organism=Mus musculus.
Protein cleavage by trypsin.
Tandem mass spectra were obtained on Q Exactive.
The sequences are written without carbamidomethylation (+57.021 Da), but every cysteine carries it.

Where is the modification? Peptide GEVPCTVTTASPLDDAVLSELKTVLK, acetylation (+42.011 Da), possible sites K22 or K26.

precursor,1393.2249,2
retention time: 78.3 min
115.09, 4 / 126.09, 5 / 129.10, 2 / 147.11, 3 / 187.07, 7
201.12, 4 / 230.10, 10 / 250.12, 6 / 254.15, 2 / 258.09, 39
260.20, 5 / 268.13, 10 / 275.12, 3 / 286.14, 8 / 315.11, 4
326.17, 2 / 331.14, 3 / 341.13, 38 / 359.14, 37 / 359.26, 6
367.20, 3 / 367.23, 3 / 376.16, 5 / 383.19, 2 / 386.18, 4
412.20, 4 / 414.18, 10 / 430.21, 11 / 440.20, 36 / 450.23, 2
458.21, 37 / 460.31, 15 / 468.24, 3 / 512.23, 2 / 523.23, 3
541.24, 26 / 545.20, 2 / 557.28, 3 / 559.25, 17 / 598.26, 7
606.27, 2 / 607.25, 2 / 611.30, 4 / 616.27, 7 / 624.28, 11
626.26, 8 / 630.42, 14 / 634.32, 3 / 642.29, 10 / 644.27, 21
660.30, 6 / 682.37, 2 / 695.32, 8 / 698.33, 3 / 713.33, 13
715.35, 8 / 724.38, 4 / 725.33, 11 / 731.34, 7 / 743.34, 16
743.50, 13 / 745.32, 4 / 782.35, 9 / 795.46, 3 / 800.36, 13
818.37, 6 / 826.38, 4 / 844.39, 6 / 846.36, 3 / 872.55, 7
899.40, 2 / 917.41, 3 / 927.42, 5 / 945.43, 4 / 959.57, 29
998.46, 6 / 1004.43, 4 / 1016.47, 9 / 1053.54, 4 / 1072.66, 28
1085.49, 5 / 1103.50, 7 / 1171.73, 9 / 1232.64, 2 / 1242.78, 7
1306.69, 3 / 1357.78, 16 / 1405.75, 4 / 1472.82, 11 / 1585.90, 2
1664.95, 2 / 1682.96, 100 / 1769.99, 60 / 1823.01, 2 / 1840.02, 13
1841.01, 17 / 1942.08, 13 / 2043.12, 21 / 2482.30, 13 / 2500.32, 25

Placement on K22 fits y2 at 260.20, y3 at 359.26 and y4 at 460.31; placement on K26 does not. site: K22 | peptide: GEVPCTVTTASPLDDAVLSELK(ac)TVLK.

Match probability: 99%
Ions assigned: y1 at 147.11, y2 at 260.20, y3 at 359.26, y4 at 460.31, y5 at 630.42, y6 at 743.50, y7 at 872.55, y8 at 959.57, y9 at 1072.66, y10 at 1171.73, y11 at 1242.78, y12 at 1357.78, y13 at 1472.82, y14 at 1585.90, y15 at 1682.96, y16 at 1769.99, y17 at 1841.01, y18 at 1942.08, y19 at 2043.12, y23 at 2500.32, b2 at 187.07, b3 at 286.14, b4 at 383.19, b6 at 644.27, b7 at 743.34, b8 at 844.39, b9 at 945.43, b10 at 1016.47, b11 at 1103.50, y1-H2O at 129.10, y15-H2O at 1664.95, y17-H2O at 1823.01, y23-H2O at 2482.30, b3-H2O at 268.13, b6-H2O at 626.26, b7-H2O at 725.33, b8-H2O at 826.38, b9-H2O at 927.42, b10-H2O at 998.46, b11-H2O at 1085.49, a6 at 616.27, a7 at 715.35, internal TV at 201.12, internal PC-CO at 230.10, internal PC at 258.09, internal EVP at 326.17, internal PCT-H2O at 341.13, internal PCT at 359.14, internal VPCT at 458.21, internal PLDDA at 512.23, internal PCTVT at 559.25, internal PLDDAV at 611.30, internal PCTVTT at 660.30, imm(K(ac)-NH3) at 126.09